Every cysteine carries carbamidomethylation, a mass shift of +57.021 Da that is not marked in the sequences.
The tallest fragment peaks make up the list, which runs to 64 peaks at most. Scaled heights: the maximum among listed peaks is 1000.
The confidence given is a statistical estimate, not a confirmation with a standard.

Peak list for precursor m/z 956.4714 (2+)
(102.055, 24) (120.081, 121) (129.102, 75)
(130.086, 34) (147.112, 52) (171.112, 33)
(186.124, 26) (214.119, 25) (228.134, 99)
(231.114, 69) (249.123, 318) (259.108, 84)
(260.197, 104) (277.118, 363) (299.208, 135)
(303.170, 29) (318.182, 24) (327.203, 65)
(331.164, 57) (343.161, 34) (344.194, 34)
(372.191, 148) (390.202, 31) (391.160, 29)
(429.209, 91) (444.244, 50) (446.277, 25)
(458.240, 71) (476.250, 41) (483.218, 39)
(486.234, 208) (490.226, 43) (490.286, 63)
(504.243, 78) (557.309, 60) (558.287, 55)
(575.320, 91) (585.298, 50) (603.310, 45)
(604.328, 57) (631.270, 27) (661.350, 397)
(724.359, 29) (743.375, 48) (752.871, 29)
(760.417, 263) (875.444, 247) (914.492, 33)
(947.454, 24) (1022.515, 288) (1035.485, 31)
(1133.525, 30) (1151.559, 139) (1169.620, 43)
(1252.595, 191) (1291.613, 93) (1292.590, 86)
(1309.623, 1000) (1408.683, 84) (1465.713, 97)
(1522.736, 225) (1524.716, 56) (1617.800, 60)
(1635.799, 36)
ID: EFLGGVGTEFDVGNTELK (99%)
PTMs: none
Formula: C85H130N20O30
Calculated monoisotopic mass: 1910.9262 Da
Explained intensity: 85%
Protein's organism: Drosophila melanogaster
Stretches of unproven order: E1-F2, T15-E16
Labelled peaks: a1 (102.06) | imm F (120.08) | y1-H2O (129.10) | y1-NH3 (130.09) | y1 (147.11) | internal LG (171.11) | internal GGV (214.12) | internal LGG (228.13) | a2 (249.12) | b2-H2O (259.11) | y2 (260.20) | b2 (277.12) | internal FLG (318.18) | internal LGGV (327.20) | b3-H2O (372.19) | b3 (390.20) | b4-H2O (429.21) | a5 (476.25) | b5-H2O (486.23) | y4 (490.29) | b5 (504.24) | a6 (575.32) | b6-H2O (585.30) | b6 (603.31) | y5 (604.33) | y6 (661.35) | y14-H2O²⁺ (724.36) | b8-H2O (743.38) | y15-H2O²⁺ (752.87) | y7 (760.42) | y8 (875.44) | parent-H2O²⁺ (947.45) | y9 (1022.52) | y10 (1151.56) | y11 (1252.60) | y12-H2O (1291.61) | y12-NH3 (1292.59) | y12 (1309.62) | y13 (1408.68) | y14 (1465.71) | y15 (1522.74) | y16-H2O (1617.80)

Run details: The sample was prepared from Drosophila melanogaster. Sample conditions: strain: w1118; material: sperm from seminal vesicles; time: 7 days old; medium: cornmeal medium. The digesting enzyme was trypsin. Data acquired on Q Exactive.